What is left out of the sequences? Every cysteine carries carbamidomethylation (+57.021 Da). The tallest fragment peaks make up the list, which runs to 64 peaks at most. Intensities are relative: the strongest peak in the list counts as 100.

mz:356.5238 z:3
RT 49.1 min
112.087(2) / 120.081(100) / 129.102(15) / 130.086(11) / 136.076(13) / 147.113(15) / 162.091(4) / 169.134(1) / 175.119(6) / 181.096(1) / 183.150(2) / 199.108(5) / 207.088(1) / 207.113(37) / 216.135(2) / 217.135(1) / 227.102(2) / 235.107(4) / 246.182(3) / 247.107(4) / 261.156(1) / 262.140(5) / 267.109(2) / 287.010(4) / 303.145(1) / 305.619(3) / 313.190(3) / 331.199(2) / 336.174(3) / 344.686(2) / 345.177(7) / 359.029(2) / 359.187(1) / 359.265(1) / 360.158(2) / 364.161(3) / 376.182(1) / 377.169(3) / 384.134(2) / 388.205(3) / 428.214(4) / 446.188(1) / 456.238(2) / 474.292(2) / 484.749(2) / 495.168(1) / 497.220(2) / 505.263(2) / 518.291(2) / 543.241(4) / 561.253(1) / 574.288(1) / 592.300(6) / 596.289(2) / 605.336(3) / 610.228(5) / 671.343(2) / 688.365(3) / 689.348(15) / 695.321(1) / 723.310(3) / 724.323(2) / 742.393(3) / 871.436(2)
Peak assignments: y1 147.113 | y2 246.182 | y3 359.265 | y4 474.292 | y5 605.336 | y6 742.393 | y7 871.436 | y8(2+) 484.749 | y1-18 129.102 | y1-17 130.086 | a2 169.134
Top candidate: VPEHMDLVK
Reliability: fairly confident
Mods: none | Chemical formula: C47H78N12O14S | Theoretical neutral mass: 1066.5481 Da | Precursor error: +1.4 ppm | Source protein: Ribosomal protein S19 (RpS19, Q5UAM3) | Measured neutral mass: 1066.550 Da | Order taken from the database: none

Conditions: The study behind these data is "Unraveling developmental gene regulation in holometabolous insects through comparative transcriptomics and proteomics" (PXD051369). Organism: Bombyx mori. Sample conditions: material: whole animal; time: egg, freshly laid (white); stage: egg. The peptides come from proteins digested with trypsin. These are HCD spectra acquired on Orbitrap Exploris 480.